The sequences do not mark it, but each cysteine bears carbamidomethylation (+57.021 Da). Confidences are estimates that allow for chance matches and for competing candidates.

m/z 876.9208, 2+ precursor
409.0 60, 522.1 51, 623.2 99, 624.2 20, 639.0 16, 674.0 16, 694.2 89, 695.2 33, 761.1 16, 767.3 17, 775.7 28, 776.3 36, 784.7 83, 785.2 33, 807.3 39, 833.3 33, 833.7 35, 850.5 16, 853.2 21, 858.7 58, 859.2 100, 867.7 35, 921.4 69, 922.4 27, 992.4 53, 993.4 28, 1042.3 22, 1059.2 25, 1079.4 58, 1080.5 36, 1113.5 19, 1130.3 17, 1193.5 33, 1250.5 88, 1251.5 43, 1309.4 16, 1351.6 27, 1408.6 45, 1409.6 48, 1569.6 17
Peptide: SPCGTGNSANLATLYAR
Certainty: very strong, 99%
PTMs: only the fixed ones | Chemical formula: C72H117N23O26S | Calculated mass: 1751.8261 Da | Precursor mass error: +0.6 ppm | Bond coverage: 14 of 16 | Measured neutral mass: 1751.827 Da | Residues the ladder does not order: Y15-R17
Identified fragments:
y3	409.0
y4	522.1
y5	623.2
y6	694.2
y7	807.3
y8	921.4
y9	992.4
y10	1079.4
y11	1193.5
y12	1250.5
y13	1351.6
y14	1408.6
y15++	784.7
y16++	833.7
b7	674.0
b8	761.1
b11	1059.2
b12	1130.3
y15-H2O++	775.7
b11-NH3	1042.3
precursor-H2O++	867.7
y5 isotope	624.2
y6 isotope	695.2
y8 isotope	922.4
y9 isotope	993.4
y10 isotope	1080.5
y12 isotope	1251.5
y14 isotope	1409.6

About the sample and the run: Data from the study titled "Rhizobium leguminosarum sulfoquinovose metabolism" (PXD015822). The biological source of the sample is Rhizobium cf. leguminosarum. Conditions of this sample: material: whole cell lysate; treatment: sulfoquinovose. Enzyme used for proteolysis: trypsin. How were the spectra acquired? On LTQ Orbitrap Elite, using CID. MS2 resolution: low (0.5 m/z tolerance).